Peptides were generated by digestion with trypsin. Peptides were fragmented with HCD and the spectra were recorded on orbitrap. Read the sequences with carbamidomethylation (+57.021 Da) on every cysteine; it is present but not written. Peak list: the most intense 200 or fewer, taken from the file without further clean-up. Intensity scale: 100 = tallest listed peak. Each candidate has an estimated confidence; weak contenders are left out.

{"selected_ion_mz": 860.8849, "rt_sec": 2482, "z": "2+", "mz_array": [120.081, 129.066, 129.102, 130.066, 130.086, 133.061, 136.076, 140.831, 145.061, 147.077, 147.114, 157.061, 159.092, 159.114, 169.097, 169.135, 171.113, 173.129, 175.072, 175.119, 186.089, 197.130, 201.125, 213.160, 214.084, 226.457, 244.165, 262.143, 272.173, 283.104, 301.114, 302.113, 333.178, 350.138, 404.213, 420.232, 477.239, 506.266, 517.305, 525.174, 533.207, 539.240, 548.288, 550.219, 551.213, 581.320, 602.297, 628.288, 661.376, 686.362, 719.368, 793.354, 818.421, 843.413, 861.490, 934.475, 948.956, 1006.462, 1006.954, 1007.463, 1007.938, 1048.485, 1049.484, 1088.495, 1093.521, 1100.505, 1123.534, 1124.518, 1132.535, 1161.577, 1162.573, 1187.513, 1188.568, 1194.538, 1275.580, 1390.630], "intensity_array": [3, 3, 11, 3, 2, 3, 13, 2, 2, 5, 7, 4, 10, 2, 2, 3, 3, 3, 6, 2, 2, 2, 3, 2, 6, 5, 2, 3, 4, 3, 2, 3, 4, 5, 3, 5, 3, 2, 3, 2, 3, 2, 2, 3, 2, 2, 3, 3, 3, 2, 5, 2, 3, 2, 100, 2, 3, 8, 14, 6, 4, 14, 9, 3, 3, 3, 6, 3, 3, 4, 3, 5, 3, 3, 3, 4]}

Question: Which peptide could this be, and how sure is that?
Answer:
1. GSWDNIDDVSDLAADK (0.99)

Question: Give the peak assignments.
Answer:
129.102	y1-H2O
130.086	y1-NH3
145.061	b2
147.114	y1
159.092	imm. W
262.143	y2
333.178	y3
404.213	y4
517.305	y5
719.368	y7
818.421	y8
1048.485	y10
1049.484	y10 iso1
1161.577	y11
1162.573	y11 iso1
1390.630	y13

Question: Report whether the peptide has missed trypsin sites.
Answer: None present.